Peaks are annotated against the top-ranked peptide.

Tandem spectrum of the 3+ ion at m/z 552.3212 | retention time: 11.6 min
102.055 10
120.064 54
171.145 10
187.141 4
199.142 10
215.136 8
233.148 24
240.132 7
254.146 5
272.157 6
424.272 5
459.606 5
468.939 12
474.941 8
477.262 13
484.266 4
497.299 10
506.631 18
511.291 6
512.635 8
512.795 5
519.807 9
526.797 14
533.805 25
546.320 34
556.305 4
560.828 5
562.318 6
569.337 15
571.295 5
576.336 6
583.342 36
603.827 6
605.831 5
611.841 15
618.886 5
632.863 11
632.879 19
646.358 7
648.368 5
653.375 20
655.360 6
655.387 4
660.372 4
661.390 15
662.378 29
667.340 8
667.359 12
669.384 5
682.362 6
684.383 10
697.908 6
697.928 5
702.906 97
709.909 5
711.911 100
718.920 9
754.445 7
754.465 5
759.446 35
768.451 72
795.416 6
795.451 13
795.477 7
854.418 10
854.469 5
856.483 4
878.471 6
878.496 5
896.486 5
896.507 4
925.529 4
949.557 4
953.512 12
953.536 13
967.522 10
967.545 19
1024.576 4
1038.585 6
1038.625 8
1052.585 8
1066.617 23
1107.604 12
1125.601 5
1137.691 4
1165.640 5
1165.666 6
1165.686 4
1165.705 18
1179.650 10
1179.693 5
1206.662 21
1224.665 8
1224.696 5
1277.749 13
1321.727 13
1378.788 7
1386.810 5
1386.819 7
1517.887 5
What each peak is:
y1 +T	120.064
y2 +I	233.148
y8	759.446
b4	424.272
b6 +EN	667.359
b7 +K	795.451
b8 +T	896.486
b9 +A	967.522
b9^2	484.266
b10 +V	1066.617
b10^2	533.805
b11 +V	1165.666
b11^2	583.342
b12^2 +V	632.879
b13 +G	1321.727
b13^2	661.390
b14^2 +T	711.911
b15^2 +I	768.451
y1-H2O	102.055
y2-H2O	215.136
b8-H2O	878.496
b9-H2O	949.557
b14-H2O^2	702.906
b15-H2O	1517.887
a11	1137.691
precursor-H2O^3	546.320
internal VV	199.142
internal TAV-H2O	254.146
internal TAV	272.157
internal PGRENK	682.362
Peptide candidates:
  LPGRENKTAVVVGTIT (prob. 99%)
Modified residues: none; Molecular formula: C72H127N21O23; Backbone bonds with an ion: 11 of 15; Protein's organism: Homo sapiens; Measured neutral mass: 1653.942 Da

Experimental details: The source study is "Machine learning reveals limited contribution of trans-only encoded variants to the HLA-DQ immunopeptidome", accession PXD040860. This sample is of Homo sapiens origin. Recorded for this sample: run type: fraction series; strain: IHW09060; material: HLA-homozygous B lymphoblastoid cells; medium: RPMI with 15% fetal bovine serum and sodium pyruvate; extract: HLA-DQ-bound peptides (SPVL3 antibody affinity eluate); fraction: RP-HPLC fraction 19. Protease: none. Source instrument: TripleTOF 5600.